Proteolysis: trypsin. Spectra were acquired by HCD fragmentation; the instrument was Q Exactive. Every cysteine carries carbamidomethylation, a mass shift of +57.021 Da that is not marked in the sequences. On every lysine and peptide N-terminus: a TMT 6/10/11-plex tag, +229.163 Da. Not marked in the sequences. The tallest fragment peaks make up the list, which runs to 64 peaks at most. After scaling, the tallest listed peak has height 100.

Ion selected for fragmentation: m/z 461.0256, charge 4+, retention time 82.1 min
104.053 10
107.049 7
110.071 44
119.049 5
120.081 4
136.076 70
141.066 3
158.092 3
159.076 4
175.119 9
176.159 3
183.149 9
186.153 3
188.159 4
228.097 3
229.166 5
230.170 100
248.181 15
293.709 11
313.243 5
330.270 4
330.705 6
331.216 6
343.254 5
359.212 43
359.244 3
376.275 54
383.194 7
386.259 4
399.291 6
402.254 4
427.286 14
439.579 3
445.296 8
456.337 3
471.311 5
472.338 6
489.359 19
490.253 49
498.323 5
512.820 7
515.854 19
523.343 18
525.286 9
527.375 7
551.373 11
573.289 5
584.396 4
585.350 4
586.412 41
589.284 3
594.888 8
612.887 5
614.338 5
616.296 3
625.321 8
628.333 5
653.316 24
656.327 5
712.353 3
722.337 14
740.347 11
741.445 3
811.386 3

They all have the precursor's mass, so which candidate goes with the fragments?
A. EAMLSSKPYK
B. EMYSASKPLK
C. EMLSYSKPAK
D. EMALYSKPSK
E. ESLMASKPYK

EMYSASKPLK, choice B. Ion matches (b and y): 2 for A, 13 for B, 3 for C, 3 for D and 2 for E.

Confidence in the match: 99%
Peak annotations: imm. M = 104.053 | imm. Y = 136.076 | int(SA-H2O) = 141.066 | int(SA) = 159.076 | whole tag = 230.170 | y3 2+ = 293.709 | a1 = 331.216 | b1 = 359.212 | y1 = 376.275 | int(SK-H2O) = 427.286 | int(SK) = 445.296 | y4 2+ = 472.338 | y2 = 489.359 | b2 = 490.253 | y5 2+ = 515.854 | y6 2+ = 551.373 | y3 = 586.412 | y7 2+ = 594.888 | a3 = 625.321 | b3 = 653.316 | a4 = 712.353 | b4-H2O = 722.337 | b4 = 740.347 | b5 = 811.386